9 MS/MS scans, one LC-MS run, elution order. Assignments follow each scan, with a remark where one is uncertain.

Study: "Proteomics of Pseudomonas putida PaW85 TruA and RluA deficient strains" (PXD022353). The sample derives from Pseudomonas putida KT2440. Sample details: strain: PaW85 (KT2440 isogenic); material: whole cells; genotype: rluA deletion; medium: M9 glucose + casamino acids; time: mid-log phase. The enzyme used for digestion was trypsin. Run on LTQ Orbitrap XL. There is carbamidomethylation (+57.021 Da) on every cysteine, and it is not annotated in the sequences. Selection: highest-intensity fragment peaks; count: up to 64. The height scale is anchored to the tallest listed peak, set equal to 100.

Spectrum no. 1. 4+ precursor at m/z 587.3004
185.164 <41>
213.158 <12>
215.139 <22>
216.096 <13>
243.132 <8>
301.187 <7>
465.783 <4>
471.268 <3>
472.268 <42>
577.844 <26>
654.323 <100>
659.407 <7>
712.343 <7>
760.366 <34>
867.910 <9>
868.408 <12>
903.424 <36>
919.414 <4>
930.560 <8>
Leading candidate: VLSAGIATNPN(+0.98)HRPQQDELER - 80%
Peak identities:
mz,ion
185.164,a2
213.158,b2
215.139,int EL-CO
216.096,int TN
243.132,int EL
654.323,y10^2
760.366,y12^2
867.910,y14^2
868.408,y14^2+i
903.424,y15^2

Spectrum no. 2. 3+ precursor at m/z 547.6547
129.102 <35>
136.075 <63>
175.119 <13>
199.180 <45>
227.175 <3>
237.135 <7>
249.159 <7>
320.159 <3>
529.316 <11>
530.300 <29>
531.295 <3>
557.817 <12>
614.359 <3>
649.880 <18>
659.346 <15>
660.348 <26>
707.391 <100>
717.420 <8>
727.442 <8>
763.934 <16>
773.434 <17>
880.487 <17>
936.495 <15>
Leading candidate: LLDAIEASKRPSLAR with an M+1 precursor - 55% or LLDAIEASKRPALSR with an M+1 precursor - 35%
Peak identities (top candidate):
mz,ion
175.119,y1
199.180,a2
227.175,b2
557.817,y10^2
614.359,y11^2
649.880,y12^2
707.391,y13^2
763.934,y14^2

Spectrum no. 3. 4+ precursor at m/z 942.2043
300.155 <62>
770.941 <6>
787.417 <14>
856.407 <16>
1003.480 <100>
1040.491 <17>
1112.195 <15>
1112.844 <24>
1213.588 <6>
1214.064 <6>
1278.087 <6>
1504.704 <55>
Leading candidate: EAVLQSQPENLEFLIVDHSKEEGYEHHSQWGK with an M+2 precursor - 55%
Peak identities:
mz,ion
300.155,b3
1003.480,y25^3
1213.588,y20^2
1278.087,y21^2
1504.704,y25^2

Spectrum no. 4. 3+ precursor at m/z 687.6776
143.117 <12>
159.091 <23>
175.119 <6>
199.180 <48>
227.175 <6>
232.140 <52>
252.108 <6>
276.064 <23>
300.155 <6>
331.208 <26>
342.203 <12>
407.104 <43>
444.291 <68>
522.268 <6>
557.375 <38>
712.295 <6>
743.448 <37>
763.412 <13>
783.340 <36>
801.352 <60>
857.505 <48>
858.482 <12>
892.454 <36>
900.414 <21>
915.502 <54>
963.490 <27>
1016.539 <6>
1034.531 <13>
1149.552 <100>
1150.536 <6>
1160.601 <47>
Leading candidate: NHTEFTAVGSTGDWILVGR with an M+1 precursor - 99%
Explained intensity: 61% | Protein's organism: Pseudomonas putida
Peak identities:
mz,ion
159.091,Imm-W
175.119,y1
199.180,int IL-CO
227.175,int IL
232.140,y2
252.108,b2
331.208,y3
444.291,y4
557.375,y5
712.295,b6-H2O
743.448,y6
783.340,b7-H2O
801.352,b7
858.482,y7
900.414,b8
915.502,y8
1160.601,y11

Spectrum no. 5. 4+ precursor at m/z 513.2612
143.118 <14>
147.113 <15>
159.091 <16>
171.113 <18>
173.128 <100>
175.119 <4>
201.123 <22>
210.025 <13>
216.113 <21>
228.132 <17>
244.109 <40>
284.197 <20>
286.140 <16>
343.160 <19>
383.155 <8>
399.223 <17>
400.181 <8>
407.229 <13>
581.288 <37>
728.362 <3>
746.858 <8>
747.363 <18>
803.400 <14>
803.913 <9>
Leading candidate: TVGWISHWKEMLSSPYK with an M+1 precursor - 90%
Explained intensity: 65% | Protein's organism: Pseudomonas putida
Peak identities:
mz,ion
147.113,y1
159.091,Imm-W
173.128,a2
201.123,b2
216.113,int GW-CO
244.109,int GW
407.229,y3
581.288,y5
746.858,y12^2
747.363,y12^2+i
803.400,y13^2

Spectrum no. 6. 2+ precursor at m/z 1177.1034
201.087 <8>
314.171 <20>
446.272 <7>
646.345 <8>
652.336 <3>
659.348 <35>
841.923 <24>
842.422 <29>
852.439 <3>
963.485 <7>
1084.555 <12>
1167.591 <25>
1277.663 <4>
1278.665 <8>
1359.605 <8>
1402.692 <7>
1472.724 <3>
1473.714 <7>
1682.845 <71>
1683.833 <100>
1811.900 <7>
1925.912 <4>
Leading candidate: EALLN(+0.98)GAPILCDAHMVAEGITR with an M+1 precursor - 50% or EALLNGAPILCDAHMVAEGITR with an M+2 precursor - 35%
Protein's organism: Pseudomonas putida
Peak identities (top candidate):
mz,ion
201.087,b2
314.171,b3
446.272,y4
646.345,y6
652.336,b7-H2O
841.923,y15^2
842.422,y15^2+i
1084.555,y10
1167.591,precursor-H2O^2
1359.605,y12
1472.724,y13
1682.845,y15
1925.912,y18

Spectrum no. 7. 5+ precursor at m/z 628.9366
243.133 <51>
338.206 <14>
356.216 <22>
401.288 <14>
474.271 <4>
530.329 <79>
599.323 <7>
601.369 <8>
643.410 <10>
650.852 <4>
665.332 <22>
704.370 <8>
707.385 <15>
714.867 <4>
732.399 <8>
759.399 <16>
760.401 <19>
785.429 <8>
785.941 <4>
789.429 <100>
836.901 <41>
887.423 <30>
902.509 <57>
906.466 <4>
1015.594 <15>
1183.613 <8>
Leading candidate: VLTVEYTLLKDVNDQPEHAAQMIELLR with an M+2 precursor - 60%
Peak identities:
mz,ion
338.206,int IEL-H2O
356.216,int IEL
401.288,y3
530.329,y4
643.410,y5
704.370,y12^2
759.399,y13-H2O^2
902.509,y7
906.466,b16-NH3^2

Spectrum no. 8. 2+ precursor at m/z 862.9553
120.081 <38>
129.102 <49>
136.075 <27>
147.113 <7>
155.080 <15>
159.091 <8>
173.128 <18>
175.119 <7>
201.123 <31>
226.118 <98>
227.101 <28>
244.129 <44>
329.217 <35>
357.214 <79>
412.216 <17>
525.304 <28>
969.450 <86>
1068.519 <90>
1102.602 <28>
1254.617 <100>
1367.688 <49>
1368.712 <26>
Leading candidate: ATALISVVGLQDMMFK with an M+1 precursor - 90%
Explained intensity: 81% | Protein's organism: Pseudomonas putida
Peak identities:
mz,ion
120.081,Imm-F
129.102,y1-H2O
147.113,y1
155.080,b2-H2O
173.128,int IS-CO
201.123,int IS
226.118,b3-H2O
244.129,b3
329.217,a4
357.214,b4
969.450,y8
1068.519,y9
1254.617,y11
1367.688,y12

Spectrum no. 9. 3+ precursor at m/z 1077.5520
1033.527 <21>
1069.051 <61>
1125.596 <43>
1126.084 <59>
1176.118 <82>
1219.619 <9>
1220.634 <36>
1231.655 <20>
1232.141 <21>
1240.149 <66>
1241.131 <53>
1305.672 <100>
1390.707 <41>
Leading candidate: FATEGLMQTLADELEGVAPVRANSINPGATR with an M+2 precursor - 60%
Peak identities:
mz,ion
1033.527,y20^2
1069.051,y21^2
1125.596,y22^2
1176.118,y23^2
1240.149,y24^2
1305.672,y25^2
1390.707,y27^2